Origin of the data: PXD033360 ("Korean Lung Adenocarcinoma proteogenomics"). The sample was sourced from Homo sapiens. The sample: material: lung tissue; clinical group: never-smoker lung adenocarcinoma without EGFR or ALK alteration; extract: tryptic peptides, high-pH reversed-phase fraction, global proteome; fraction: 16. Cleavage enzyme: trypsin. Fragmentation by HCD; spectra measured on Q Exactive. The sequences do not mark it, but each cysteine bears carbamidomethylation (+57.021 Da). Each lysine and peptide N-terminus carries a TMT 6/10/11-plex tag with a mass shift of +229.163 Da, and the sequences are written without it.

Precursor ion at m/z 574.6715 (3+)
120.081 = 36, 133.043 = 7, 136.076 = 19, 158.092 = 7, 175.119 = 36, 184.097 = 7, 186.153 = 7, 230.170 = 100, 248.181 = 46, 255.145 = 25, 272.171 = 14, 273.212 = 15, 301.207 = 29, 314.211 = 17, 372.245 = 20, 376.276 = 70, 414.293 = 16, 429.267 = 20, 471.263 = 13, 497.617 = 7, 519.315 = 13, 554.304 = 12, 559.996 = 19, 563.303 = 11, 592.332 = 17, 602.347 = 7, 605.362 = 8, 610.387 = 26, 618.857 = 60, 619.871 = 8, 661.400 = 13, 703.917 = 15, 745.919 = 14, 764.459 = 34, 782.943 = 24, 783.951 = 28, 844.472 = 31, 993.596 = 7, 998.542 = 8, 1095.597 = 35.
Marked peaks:
120.081,immonium F
158.092,y1-NH3
175.119,y1
230.170,tag ion
255.145,y2-NH3
272.171,y2
273.212,a1
301.207,b1
314.211,b4 2+
414.293,b2
471.263,y8 2+
610.387,b4-NH3
618.857,b10 2+
764.459,b6-NH3
844.472,y7
998.542,y9
1095.597,y10
Peptide call: ALGRPGPPFNITPR [0.99]
Calculated monoisotopic mass: 1720.9940 Da; Precursor error: -0.7 ppm; Bond coverage: 9 of 13; From protein: Dysferlin (DYSF, O75923); Protein positions: 1793-1806; Taxon: Homo sapiens